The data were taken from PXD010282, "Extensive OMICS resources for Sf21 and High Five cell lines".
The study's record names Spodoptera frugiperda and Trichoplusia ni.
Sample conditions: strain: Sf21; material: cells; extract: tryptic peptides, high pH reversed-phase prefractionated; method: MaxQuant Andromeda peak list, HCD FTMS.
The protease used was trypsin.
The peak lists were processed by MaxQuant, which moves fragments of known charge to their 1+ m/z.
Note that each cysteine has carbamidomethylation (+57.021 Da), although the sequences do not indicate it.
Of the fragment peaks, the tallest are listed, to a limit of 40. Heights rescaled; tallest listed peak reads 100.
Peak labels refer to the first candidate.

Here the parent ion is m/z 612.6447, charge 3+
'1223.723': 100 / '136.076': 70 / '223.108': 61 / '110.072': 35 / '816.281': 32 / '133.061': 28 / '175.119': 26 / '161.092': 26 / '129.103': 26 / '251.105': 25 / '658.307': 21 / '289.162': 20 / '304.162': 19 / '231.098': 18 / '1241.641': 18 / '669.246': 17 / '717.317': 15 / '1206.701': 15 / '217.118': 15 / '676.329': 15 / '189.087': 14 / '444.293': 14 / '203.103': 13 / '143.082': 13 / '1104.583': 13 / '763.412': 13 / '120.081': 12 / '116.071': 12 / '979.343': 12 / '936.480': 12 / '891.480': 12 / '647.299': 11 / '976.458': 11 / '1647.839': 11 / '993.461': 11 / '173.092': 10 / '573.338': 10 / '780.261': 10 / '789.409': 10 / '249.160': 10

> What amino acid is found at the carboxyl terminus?
Arginine (R)

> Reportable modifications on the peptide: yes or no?
Yes, the peptide carries oxidation to kynurenine on W11.

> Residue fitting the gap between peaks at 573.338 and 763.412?
The separation is 190.074, consistent with tryptophan (W) with oxidation to kynurenine at residue mass 190.074.

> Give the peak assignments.
110.072 -> imm. H; 175.119 -> y1; 161.092 -> a2; 658.307 -> internal PATHHN; 1241.641 -> y10; 189.087 -> b2; 444.293 -> y4; 1104.583 -> y9; 763.412 -> y6; 1647.839 -> y14; 573.338 -> y5

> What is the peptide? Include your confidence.
- TSPATHHNVQW[Trp->Kynurenin]EGLVR (strong)

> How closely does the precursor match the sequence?
The m/z calculates to 612.6431, so the error is +2.6 ppm.